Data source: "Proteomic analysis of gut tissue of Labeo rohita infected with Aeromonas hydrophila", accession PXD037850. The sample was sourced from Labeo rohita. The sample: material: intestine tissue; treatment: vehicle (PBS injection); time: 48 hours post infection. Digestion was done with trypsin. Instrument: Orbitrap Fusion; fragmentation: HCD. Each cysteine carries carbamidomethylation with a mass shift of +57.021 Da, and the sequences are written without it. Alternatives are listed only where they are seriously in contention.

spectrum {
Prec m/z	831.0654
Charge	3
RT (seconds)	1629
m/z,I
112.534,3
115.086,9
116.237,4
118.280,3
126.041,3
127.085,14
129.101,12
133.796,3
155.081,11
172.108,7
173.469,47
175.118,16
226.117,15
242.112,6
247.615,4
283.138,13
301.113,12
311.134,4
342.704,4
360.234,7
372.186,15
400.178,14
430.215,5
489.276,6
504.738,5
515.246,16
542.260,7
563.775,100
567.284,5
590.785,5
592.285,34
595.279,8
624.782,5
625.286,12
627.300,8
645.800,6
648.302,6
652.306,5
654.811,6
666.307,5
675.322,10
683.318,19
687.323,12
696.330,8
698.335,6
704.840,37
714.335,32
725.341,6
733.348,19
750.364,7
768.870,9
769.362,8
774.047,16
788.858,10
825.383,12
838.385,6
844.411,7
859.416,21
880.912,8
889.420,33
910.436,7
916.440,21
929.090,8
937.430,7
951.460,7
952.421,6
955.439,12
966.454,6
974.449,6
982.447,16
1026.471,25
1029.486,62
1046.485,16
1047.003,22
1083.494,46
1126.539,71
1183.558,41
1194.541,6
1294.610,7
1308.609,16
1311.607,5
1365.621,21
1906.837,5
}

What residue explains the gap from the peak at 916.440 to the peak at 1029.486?
It works out to 113.046, which fits proline (P) with oxidation (residue mass 113.048).

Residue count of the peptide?
Residue count: 27.

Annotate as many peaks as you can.
175.118  y1 +R
360.234  y3 +GK
489.276  y4 +E
859.416  y8
430.215  y8++
916.440  y9 +G
1029.486  y10 +P(+15.99)
515.246  y10++
1126.539  y11 +P
563.775  y11++
1183.558  y12 +G
592.285  y12++
1311.607  y13 +Q
704.840  y14++ +P
733.348  y15++ +G
768.870  y16++ +A
889.420  y19++ +PGS
982.447  y21++ +GE
1046.485  y22++ +K
301.113  b4
400.178  b5 +V
714.335  b8 +KGE
955.439  b11 +PGS
1026.471  b12 +A
1083.494  b13 +G
542.260  b13++
590.785  b14++ +P
1308.609  b15 +Q
654.811  b15++
1365.621  b16 +G
683.318  b16++
937.430  b22++
172.108  y3-NH3++
1294.610  y13-NH3
880.912  y19-NH3++
567.284  b7-H2O
696.330  b8-H2O
504.738  b12-H2O++
645.800  b15-H2O++
372.186  a5
825.383  precursor-NH3+++
127.085  PG-CO internal
155.081  PG internal
226.117  PQ internal
242.112  PGS internal
283.138  GPQ internal

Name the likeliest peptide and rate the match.
GDAGVKGEPGSAGPQGPP(+15.99)GPSGEEGKR (fairly confident)

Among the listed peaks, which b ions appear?
b4, b5, b8, b11, b12, b13, b14, b15, b16 and b22.

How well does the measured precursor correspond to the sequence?
Using the theoretical m/z of 831.0651, one obtains an error of +0.3 ppm.